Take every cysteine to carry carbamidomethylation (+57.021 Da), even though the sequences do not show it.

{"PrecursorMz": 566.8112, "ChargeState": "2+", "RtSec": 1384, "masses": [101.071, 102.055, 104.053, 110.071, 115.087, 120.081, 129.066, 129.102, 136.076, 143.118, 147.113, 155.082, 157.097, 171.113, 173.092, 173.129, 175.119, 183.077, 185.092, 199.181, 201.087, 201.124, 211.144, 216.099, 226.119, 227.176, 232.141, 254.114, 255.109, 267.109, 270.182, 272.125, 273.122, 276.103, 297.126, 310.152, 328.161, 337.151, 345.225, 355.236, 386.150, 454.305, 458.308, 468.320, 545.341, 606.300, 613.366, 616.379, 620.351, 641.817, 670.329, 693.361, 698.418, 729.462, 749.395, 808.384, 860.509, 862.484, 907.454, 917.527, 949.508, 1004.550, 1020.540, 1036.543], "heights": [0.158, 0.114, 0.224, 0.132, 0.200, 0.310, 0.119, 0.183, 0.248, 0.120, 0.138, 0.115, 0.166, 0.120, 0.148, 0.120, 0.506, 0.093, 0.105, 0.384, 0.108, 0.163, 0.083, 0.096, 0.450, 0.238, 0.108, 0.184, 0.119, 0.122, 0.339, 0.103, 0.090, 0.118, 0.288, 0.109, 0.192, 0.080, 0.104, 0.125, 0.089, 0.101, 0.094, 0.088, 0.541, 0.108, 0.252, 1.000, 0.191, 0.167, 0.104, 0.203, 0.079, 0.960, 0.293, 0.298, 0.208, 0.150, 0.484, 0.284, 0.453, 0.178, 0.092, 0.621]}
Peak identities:
  175.119 y1
  232.141 y2
  345.225 y3
  458.308 y4
  545.341 y5
  616.379 y6
  729.462 y7
  860.509 y8
  917.527 y9
  1004.550 y10
  129.066 b2
  216.099 b3
  273.122 b4
  255.109 b4-H2O
  386.150 b5-H2O
  101.071 a2
  276.103 internal SGM
  104.053 Imm-M
Peptide call: GASGMLASLLGR 0.99
PTMs: none
Formula: C47H85N15O15S
Error: +0.7 ppm
Share of listed intensity explained: 36%
Bonds covered: 10 of 11
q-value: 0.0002
Source protein: SpoOM-related protein (VC_0039, Q9KVV0)
Position in protein: 239-250
Taxon: Vibrio cholerae
Observed mass: 1131.608 Da

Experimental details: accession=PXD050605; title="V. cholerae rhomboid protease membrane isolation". Species: Vibrio cholerae O1 biovar El Tor str. N16961. Experimental condition: strain: N16961; material: membrane fraction; fraction: gel band 10. Digestion: trypsin. Spectra from Orbitrap Fusion Lumos.